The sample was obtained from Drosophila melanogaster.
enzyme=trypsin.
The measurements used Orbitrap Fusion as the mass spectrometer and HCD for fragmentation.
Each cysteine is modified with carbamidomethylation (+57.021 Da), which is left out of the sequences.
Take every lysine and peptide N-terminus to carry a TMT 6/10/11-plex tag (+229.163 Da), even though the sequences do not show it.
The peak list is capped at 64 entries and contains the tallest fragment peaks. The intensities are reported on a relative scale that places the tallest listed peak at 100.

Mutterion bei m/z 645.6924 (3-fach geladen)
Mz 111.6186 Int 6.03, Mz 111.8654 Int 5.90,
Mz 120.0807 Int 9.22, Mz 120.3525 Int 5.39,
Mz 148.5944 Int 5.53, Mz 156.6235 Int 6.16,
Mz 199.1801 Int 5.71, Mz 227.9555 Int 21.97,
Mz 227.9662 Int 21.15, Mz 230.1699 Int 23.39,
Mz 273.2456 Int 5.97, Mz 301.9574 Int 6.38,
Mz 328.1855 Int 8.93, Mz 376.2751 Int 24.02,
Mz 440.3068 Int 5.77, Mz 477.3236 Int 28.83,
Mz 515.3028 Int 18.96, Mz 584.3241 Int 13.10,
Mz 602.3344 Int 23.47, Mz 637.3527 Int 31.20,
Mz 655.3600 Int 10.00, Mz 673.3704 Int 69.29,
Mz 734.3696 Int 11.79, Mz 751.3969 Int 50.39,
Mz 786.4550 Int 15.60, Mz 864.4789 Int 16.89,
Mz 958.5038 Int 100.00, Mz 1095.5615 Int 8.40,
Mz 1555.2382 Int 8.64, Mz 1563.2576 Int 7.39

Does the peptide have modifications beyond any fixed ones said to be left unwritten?
No, none.

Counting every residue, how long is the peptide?
Peptide length = 14 residues.

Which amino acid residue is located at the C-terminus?
Lysine, K.

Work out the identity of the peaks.
376.2751: y_1+ +K
477.3236: y_2+ +T
637.3527: y_3+ +C
751.3969: y_4+ +N
864.4789: y_5+ +I
515.3028: b_3+ +DVA
602.3344: b_4+ +S
673.3704: b_5+ +A
786.4550: b_6+ +L
958.5038: b_8+ +GD
734.3696: y_4-NH3+
584.3241: b_4-H2O+
655.3600: b_5-H2O+
230.1699: whole tag

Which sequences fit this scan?
DVASALGDLINCTK (confidence 99%)

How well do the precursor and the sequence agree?
Since the calculated m/z is 645.6922, the error works out to +0.3 ppm.

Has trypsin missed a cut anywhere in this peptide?
No site was missed.

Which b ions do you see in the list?
b3, b4, b5, b6 and b8.